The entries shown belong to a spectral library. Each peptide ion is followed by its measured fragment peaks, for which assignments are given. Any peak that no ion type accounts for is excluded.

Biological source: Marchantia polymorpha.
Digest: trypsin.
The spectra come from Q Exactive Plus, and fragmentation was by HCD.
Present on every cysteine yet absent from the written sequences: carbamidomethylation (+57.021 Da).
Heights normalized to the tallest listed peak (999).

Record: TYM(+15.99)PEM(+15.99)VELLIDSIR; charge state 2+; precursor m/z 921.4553
136.075, 135 <imm Y> / 175.118, 218 <y1> / 199.107, 73 <internal PE-CO> / 227.101, 77 <internal PE> / 237.122, 170 <a2>
265.117, 228 <b2> / 348.153, 157 <b3-CH4SO> / 374.136, 101 <internal M(+15.99)PE> / 375.233, 215 <y3> / 394.141, 76 <b3-H2O>
412.150, 270 <b3> / 490.262, 159 <y4> / 603.341, 141 <y5> / 683.875, 57 <y12-CH4SO 2+> / 715.879, 528 <y12 2+>
716.424, 157 <y6> / 757.397, 412 <y13-CH4SO 2+> / 789.396, 415 <y13 2+> / 829.505, 144 <y7> / 889.453, 157 <precursor-CH4SO 2+>
958.554, 295 <y8> / 1057.626, 177 <y9> / 1140.651, 57 <y10-CH4SO> / 1204.635, 116 <y10> / 1366.755, 585 <y12-CH4SO>
1430.748, 999 <y12>
Confidence in the match: very strong, 99%

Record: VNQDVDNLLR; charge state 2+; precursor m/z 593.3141
101.071, 267 <imm Q> / 175.119, 357 <y1> / 186.123, 98 <a2> / 197.091, 274 <b2-NH3> / 214.118, 447 <b2>
288.202, 220 <y2> / 325.149, 64 <b3-NH3> / 342.176, 60 <b3> / 358.135, 73 <internal NQD> / 401.284, 95 <y3>
440.176, 137 <b4-NH3> / 457.203, 114 <b4> / 477.753, 401 <y8-H2O 2+> / 515.329, 366 <y4> / 613.327, 70 <y5-NH3>
630.356, 690 <y5> / 729.424, 579 <y6> / 844.451, 999 <y7> / 955.479, 284 <y8-NH3> / 972.511, 590 <y8>
Confidence in the match: very strong, 99%